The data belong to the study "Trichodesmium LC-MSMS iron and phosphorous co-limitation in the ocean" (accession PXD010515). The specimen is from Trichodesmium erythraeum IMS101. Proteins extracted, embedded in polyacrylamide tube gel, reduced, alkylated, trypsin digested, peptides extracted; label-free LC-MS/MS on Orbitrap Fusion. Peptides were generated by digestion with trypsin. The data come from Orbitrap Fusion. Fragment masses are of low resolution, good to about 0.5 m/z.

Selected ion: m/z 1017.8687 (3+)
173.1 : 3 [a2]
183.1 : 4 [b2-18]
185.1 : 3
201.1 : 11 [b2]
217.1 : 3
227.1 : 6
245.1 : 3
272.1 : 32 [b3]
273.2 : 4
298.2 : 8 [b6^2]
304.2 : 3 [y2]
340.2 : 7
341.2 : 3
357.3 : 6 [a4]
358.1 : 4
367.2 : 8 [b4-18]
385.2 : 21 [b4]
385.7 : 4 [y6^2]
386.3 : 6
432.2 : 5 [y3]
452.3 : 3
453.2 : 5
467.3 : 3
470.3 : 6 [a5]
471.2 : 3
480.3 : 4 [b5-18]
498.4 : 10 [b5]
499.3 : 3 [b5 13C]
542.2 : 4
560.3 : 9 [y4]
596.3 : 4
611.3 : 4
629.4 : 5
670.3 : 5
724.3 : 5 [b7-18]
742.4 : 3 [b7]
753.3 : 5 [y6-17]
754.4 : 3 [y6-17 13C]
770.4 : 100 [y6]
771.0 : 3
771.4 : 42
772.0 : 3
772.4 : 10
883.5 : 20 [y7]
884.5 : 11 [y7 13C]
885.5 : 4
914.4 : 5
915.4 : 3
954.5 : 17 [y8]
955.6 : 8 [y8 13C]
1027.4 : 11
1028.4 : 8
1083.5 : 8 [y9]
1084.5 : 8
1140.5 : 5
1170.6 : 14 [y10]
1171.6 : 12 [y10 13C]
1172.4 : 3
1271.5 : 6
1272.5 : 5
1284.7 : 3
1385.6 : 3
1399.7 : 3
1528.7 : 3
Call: SLALLPFPEASLGDIEDLSEALPLQQER
Reliability: very likely
Also possible: none in contention
Modified residues: none
Mass error: +1.0 ppm
Explained intensity: 63%
Bonds covered: 14 of 27
Neutral mass: 3050.584 Da